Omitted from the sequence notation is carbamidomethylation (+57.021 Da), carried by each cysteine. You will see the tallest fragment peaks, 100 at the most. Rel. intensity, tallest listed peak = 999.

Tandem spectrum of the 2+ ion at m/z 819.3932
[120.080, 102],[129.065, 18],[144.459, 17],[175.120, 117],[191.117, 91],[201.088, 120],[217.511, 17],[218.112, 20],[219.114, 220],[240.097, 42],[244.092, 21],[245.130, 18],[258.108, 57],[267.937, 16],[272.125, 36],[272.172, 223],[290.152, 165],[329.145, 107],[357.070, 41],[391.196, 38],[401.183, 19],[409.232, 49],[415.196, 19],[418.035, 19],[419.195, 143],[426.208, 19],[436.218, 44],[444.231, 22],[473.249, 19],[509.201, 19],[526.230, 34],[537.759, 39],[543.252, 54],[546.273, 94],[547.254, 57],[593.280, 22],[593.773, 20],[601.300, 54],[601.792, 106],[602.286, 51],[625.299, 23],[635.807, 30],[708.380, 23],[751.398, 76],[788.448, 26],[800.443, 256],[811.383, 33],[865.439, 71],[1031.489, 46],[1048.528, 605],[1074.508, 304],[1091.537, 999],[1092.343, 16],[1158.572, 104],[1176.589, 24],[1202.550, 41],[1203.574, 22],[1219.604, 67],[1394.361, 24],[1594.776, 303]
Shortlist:
* FAAEQPENGK[Carbamyl]NHPR, probability 0.90
Calculated mass: 1636.7706 Da
Error: +0.8 ppm
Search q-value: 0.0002
Measured neutral mass: 1636.772 Da
Marked peaks:
y1 +R 175.120
y2 +P 272.172
y3 +H 409.232
y6 +GK[Carbamyl]N 751.398
y7 +N 865.439
y9 +PE 1091.537
y9++ 546.273
y10 +Q 1219.604
b2 +FA 219.114
b3 +A 290.152
b4 +E 419.195
b5 +Q 547.254
y9-NH3 1074.508
y9-NH3++ 537.759
y10-H2O++ 601.300
y10-NH3++ 601.792
b4-H2O 401.183
a2 191.117
a4 391.196
int(AE) 201.088
int(EQ-H2O) 240.097
int(EN) 244.092
int(EQ) 258.108
int(AAE) 272.125
int(AEQ) 329.145
F immonium 120.080

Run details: The sample was prepared from Enterobacter cloacae. Sample details: strain: ATCC 23355; material: cell lysate; extract: streptavidin enrichment of click-labelled proteins. The proteins underwent trypsin digestion. The mass spectrometer was Q Exactive Plus. Fragment m/z values are singly charged equivalents where a charge could be assigned, and as recorded otherwise.